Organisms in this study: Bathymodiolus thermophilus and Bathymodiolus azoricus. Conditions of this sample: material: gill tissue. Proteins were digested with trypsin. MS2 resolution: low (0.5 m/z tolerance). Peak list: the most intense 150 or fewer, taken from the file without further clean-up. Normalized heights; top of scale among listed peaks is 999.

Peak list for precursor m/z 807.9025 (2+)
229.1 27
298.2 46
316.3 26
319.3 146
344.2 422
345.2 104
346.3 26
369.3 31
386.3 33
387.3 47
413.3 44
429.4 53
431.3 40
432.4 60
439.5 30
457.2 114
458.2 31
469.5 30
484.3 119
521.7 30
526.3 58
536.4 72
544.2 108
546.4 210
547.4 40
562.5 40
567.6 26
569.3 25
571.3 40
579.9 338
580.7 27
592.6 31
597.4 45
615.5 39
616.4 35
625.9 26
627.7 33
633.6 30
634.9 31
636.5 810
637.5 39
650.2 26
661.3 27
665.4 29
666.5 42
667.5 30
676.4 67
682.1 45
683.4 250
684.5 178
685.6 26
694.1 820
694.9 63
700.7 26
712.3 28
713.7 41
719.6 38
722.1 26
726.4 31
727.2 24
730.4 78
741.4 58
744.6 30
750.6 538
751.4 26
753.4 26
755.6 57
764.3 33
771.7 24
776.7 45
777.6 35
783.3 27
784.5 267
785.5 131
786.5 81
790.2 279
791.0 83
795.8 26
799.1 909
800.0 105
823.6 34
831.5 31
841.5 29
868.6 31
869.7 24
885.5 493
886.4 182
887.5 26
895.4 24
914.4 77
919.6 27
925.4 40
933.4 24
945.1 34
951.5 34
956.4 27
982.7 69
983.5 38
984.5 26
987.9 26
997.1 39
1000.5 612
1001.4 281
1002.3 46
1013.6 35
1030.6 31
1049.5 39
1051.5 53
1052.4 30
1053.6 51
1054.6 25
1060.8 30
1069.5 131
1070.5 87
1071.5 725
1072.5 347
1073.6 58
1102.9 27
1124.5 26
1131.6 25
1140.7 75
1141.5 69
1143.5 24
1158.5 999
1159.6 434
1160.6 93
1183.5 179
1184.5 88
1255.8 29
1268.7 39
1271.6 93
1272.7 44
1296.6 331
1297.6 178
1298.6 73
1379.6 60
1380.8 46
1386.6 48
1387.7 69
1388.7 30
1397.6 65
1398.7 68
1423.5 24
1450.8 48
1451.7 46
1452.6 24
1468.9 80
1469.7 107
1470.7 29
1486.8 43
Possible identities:
* DIDLSADTTHNITAK (prob. 99%)
Formula: C67H111N19O27 | Precursor error: +0.5 ppm | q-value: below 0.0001 | Stretches of unproven order: A14-K15
Fragment annotation: 1158.5 = y11, 799.1 = precursor-18(2+), 694.1 = y13(2+), 636.5 = y12(2+), 1071.5 = y10, 1000.5 = y9, 750.6 = y14(2+), 885.5 = y8, 1159.6 = y11 isotope, 344.2 = b3, 1072.5 = y10 isotope, 579.9 = y11(2+), 1296.6 = b12, 1001.4 = y9 isotope, 784.5 = y7, 683.4 = y6, 546.4 = y5, 886.4 = y8 isotope, 1183.5 = b11, 1297.6 = b12 isotope, 319.3 = y3, 785.5 = y7 isotope, 1069.5 = b10, 457.2 = b4, 544.2 = b5, 1271.6 = y12, 1184.5 = b11 isotope, 1070.5 = b10 isotope, 730.4 = b7, 914.4 = b9-18, 1140.7 = y11-18, 1398.7 = b13 isotope, 1397.6 = b13, 432.4 = y4, 1051.5 = b10-18, 1053.6 = y10-18, 1386.6 = y13, 1272.7 = y12 isotope, 547.4 = y5 isotope, 458.2 = b4 isotope, 1052.4 = b10-18 isotope, 712.3 = b7-18, 229.1 = b2